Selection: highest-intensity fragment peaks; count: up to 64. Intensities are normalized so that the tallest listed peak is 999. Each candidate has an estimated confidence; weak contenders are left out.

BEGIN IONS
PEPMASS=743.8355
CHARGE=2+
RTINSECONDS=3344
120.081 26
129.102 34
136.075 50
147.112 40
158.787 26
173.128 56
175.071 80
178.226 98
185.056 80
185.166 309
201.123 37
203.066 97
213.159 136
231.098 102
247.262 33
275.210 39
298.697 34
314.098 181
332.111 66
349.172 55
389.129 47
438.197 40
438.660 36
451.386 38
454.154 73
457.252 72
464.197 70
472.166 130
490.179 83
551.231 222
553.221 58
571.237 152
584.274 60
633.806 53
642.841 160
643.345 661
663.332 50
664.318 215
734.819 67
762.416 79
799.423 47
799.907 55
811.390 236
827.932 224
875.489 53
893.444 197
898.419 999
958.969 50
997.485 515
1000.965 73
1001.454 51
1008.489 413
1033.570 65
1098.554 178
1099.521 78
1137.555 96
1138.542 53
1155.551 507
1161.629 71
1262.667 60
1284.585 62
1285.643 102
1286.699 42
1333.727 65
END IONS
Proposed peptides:
1. DSEGTVSFLSDSDK [confident]
Calculated mass: 1485.6471 Da
Matched intensity: 52%
Cleavages seen: 11 of 13
Measured neutral mass: 1485.656 Da
Fragment ions: 120.081 -> imm(F), 129.102 -> y1-H2O, 147.112 -> y1, 173.128 -> internal-TV-CO, 175.071 -> a2, 185.056 -> b2-H2O, 201.123 -> internal-TV, 203.066 -> b2, 314.098 -> b3-H2O, 332.111 -> b3, 349.172 -> y3, 389.129 -> b4, 464.197 -> y4, 472.166 -> b5-H2O, 490.179 -> b5, 551.231 -> y5, 571.237 -> b6-H2O, 633.806 -> y12-H2O^2+, 664.318 -> y6, 734.819 -> parent-H2O^2+, 811.390 -> y7, 898.419 -> y8, 997.485 -> y9, 1137.555 -> y11-H2O, 1138.542 -> y11-NH3, 1155.551 -> y11, 1284.585 -> y12
Probably co-isolated: LVTEMGTYATQSALSSSRPTK (3+, m/z 743.38): 213.159 -> b2, 762.416 -> y7, 875.489 -> y8, 1033.570 -> y10, 1161.629 -> y11, 1262.667 -> y12

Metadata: Proteins were subjected to digestion with trypsin. The mass spectrometer used was Orbitrap Fusion Lumos, with HCD as the fragmentation method.